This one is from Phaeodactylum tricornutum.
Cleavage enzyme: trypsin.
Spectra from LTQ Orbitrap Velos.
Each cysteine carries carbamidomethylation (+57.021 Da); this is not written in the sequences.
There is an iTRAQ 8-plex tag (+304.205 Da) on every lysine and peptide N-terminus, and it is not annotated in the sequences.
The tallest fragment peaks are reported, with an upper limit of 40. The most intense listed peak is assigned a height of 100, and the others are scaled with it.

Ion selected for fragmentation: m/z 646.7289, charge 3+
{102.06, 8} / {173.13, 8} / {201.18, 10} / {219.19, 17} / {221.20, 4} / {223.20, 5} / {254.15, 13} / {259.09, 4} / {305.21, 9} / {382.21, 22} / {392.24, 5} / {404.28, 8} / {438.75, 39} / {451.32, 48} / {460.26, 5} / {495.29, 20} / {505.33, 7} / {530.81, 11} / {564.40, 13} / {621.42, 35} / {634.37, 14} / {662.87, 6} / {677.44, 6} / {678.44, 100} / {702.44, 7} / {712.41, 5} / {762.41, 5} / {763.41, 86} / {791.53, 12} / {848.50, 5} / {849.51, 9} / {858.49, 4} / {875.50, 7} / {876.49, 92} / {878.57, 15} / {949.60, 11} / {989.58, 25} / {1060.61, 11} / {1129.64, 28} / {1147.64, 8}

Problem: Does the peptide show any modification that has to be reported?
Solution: No.

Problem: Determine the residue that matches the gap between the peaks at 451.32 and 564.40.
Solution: The separation is 113.08, consistent with leucine or isoleucine (L/I) at residue mass 113.08.

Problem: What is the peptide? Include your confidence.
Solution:
- SIEELLASLGGLK 99%

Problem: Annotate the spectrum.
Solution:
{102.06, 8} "imm(E)" / {173.13, 8} "unassigned" / {201.18, 10} "unassigned" / {219.19, 17} "unassigned" / {221.20, 4} "unassigned" / {223.20, 5} "unassigned" / {254.15, 13} "unassigned" / {259.09, 4} "internal EE" / {305.21, 9} "whole tag" / {382.21, 22} "unassigned" / {392.24, 5} "b(1)" / {404.28, 8} "unassigned" / {438.75, 39} "unassigned" / {451.32, 48} "y(1)" / {460.26, 5} "unassigned" / {495.29, 20} "unassigned" / {505.33, 7} "b(2)" / {530.81, 11} "unassigned" / {564.40, 13} "y(2)" / {621.42, 35} "y(3)" / {634.37, 14} "b(3)" / {662.87, 6} "unassigned" / {677.44, 6} "unassigned" / {678.44, 100} "y(4)" / {702.44, 7} "unassigned" / {712.41, 5} "unassigned" / {762.41, 5} "unassigned" / {763.41, 86} "b(4)" / {791.53, 12} "y(5)" / {848.50, 5} "a(5)" / {849.51, 9} "unassigned" / {858.49, 4} "b(5)-18" / {875.50, 7} "unassigned" / {876.49, 92} "b(5)" / {878.57, 15} "unassigned" / {949.60, 11} "y(7)" / {989.58, 25} "b(6)" / {1060.61, 11} "b(7)" / {1129.64, 28} "b(8)-18" / {1147.64, 8} "b(8)"

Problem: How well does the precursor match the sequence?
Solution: The theoretical value, m/z 646.7292, yields a relative error of -0.5 ppm.

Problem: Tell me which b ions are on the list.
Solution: b1, b2, b3, b4, b5, b6, b7 and b8.